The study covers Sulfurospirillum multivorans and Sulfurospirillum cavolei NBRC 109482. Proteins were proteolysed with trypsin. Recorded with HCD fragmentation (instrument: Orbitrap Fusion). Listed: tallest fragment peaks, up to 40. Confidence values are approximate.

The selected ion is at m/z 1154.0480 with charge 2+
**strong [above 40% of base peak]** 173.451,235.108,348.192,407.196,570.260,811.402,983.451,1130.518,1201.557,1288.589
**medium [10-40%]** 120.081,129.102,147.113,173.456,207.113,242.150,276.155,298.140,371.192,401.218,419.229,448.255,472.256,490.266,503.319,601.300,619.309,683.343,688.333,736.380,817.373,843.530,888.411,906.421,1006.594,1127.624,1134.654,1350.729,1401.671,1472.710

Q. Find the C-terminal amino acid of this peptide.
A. Lysine [K].

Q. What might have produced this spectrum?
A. SFLAAESEALSAFGDGALYMEK
ID confidence: secure
Alternatives: nothing close

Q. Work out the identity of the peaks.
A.
120.081  imm F
129.102  y1-H2O
147.113  y1
207.113  a2
235.108  b2
276.155  y2
348.192  b3
401.218  b4-H2O
407.196  y3
419.229  b4
472.256  b5-H2O
490.266  b5
570.260  y4
601.300  b6-H2O
619.309  b6
683.343  y5
688.333  b7-H2O
811.402  y7
817.373  b8-H2O
888.411  b9-H2O
906.421  b9
983.451  y9
1130.518  y10
1201.557  y11
1288.589  y12
1401.671  y13
1472.710  y14
Another precursor seems to contribute: LQEVTGRPFVTAGDLVEATQDTGAYVQISGVLK, 3+, precursor 1154.94. Ions: b2 242.150, b3 371.192, y5 503.319, y8 843.530, y9 1006.594, b10 1127.624, y11 1134.654, y13 1350.729